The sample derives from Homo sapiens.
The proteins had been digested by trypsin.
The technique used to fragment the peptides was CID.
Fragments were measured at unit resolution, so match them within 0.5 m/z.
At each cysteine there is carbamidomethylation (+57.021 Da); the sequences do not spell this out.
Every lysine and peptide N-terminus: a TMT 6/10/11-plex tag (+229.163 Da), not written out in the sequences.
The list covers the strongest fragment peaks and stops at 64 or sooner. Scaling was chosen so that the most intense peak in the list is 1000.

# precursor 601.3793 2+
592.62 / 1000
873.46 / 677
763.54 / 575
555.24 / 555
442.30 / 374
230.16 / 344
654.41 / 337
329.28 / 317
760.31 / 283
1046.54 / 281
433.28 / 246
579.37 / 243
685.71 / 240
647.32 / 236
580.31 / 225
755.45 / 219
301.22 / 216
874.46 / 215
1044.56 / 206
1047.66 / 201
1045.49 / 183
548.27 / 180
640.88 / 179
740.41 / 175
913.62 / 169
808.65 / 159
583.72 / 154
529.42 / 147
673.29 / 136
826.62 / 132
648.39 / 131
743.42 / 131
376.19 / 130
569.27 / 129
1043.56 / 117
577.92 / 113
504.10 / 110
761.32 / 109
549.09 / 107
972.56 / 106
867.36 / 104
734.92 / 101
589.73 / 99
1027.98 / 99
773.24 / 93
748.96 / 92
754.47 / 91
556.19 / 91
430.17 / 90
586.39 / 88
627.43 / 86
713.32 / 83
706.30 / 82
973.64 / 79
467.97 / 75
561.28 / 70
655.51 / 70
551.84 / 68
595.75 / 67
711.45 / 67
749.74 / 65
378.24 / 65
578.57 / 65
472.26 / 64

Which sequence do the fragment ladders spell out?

With a charge of 2+, the precursor at m/z 601.3793 amounts to 1200.744 Da as a neutral molecule.

The y ions, taken from the C-terminus, build up from water plus a proton (19.018):
y ion 376.19: +357.17 = tentatively K(+229.16)
y ion 548.27: +172.08 = a gap that fits A + T, or D + G (order open)
y ion 647.32: +99.05 = V
y ion 760.31: +112.99 = L/I
y ion 873.46: +113.15 = L/I
Remainder from the last y ion to MH+: 328.29 = V with the terminal +229.16

Beginning at a proton (1.007), read the b ions from the N-terminus:
b1 329.28: +328.27 = V with the terminal +229.16
b2 442.30: +113.02 = L/I
b3 555.24: +112.94 = L/I
b4 654.41: +99.17 = V
b5 755.45: +101.04 = T
b6 826.62: +71.17 = A
b7 913.62: +87.00 = S
MH+ less water exceeds the last b ion by 270.12, corresponding to a gap that fits N + R (order open)

Together the steps give VLLVTAS[270.12 Da], with each open stretch written as its mass. Read L as L or I.

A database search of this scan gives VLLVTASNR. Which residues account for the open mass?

- NR: calculated 270.144, observed 270.12
The peptide's calculated mass is 1200.739 Da.

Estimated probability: 99%
Annotated peaks: 301.22 a1, 329.28 b1, 376.19 y3, 430.17 y4-NH3, 442.30 b2, 548.27 y5, 555.24 b3, 556.19 b3 isotope, 592.62 prec-H2O^2+, 647.32 y6, 648.39 y6 isotope, 654.41 b4, 655.51 b4 isotope, 743.42 y7-NH3, 755.45 b5, 760.31 y7, 761.32 y7 isotope, 826.62 b6, 873.46 y8, 874.46 y8 isotope, 913.62 b7